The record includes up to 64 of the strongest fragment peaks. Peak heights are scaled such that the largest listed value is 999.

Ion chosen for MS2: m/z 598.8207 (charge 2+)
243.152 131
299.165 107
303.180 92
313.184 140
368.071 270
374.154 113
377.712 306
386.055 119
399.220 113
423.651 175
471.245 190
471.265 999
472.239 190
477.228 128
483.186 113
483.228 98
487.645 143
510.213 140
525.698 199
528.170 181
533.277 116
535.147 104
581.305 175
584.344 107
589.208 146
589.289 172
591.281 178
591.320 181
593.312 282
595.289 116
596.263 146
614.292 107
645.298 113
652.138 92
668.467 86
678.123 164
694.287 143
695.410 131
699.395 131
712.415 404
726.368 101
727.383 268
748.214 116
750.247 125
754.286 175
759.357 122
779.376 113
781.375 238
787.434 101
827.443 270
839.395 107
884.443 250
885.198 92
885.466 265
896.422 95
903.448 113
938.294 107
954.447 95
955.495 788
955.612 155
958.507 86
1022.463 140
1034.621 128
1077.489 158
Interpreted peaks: 471.265 [y4] | 955.495 [y9] | 712.415 [y6] | 827.443 [y7] | 884.443 [y8] | 596.263 [b6-NH3] | 313.184 [b3] | 533.277 [y10-H2O(2+)] | 595.289 [b6-H2O] | 584.344 [y5] | 726.368 [b7] | 303.180 [y2]
Best candidate: LQAGDQIPAQR (prob. 0.99)
Calculated mass: 1195.6309 Da; Mass error: -3.4 ppm; Matched intensity: 31%; Backbone bonds with an ion: 7 of 10; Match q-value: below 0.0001; Source protein: ARO8 family aminotransferase/HTH DNA-binding protein (CCNA_03215, A0A0H3CE95); Observed mass: 1195.627 Da; Cleavage: one end was not made by the enzyme; Residues the ladder does not order: L1-Q2, P8-A9, Q10-R11

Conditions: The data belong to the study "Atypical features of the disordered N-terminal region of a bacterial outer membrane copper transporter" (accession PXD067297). The origin of the sample is Caulobacter vibrioides NA1000. Recorded for this sample: strain: NA1000; medium: PYE. The sample was digested using trypsin. Acquisition instrument: timsTOF Pro.